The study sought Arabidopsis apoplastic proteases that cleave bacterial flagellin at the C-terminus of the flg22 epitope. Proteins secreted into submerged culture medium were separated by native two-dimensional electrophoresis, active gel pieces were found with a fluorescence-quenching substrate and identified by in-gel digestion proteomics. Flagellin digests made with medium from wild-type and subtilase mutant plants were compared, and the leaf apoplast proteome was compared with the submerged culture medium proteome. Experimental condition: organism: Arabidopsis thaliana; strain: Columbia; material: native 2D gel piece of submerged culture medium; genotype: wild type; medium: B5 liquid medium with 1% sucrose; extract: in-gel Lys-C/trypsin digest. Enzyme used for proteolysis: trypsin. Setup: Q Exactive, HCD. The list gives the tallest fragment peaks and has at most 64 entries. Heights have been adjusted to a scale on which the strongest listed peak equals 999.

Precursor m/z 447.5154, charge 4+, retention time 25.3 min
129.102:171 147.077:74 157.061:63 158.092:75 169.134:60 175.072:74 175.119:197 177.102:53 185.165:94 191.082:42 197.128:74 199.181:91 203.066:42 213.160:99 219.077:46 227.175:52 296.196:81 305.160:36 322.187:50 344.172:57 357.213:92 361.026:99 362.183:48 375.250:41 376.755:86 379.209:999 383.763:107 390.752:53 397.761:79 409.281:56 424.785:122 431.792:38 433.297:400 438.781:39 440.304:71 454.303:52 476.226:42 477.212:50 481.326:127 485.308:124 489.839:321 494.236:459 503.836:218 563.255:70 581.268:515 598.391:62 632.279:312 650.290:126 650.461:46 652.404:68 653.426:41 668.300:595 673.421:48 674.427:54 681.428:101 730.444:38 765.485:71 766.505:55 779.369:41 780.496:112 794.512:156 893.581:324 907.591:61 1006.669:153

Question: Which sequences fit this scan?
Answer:
* KLDKPVVLLISSDGFR (firm, 99%)

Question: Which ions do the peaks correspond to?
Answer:
- SS-CO internal, 147.077
- SS-H2O internal, 157.061
- y1-NH3, 158.092
- PV-CO internal, 169.134
- SS internal, 175.072
- y1, 175.119
- VL-CO internal, 185.165
- PV internal, 197.128
- LL-CO internal, 199.181
- SD internal, 203.066
- VL internal, 213.160
- LL internal, 227.175
- PVV internal, 296.196
- y2-NH3, 305.160
- y2, 322.187
- b3, 357.213
- y3-NH3, 362.183
- y3, 379.209
- b7++, 390.752
- PVVL internal, 409.281
- b8-NH3++, 438.781
- y4-H2O, 476.226
- y4-NH3, 477.212
- b4, 485.308
- y4, 494.236
- b9++, 503.836
- y5-H2O, 563.255
- y5, 581.268
- y6-H2O, 650.290
- y6, 668.300
- b6, 681.428
- b7, 780.496
- b8, 893.581
- b9, 1006.669

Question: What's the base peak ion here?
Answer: m/z 379.209 = y3; the last 3 residues (GFR), charge 1+.

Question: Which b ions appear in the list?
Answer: b3, b4, b6, b7, b8 and b9.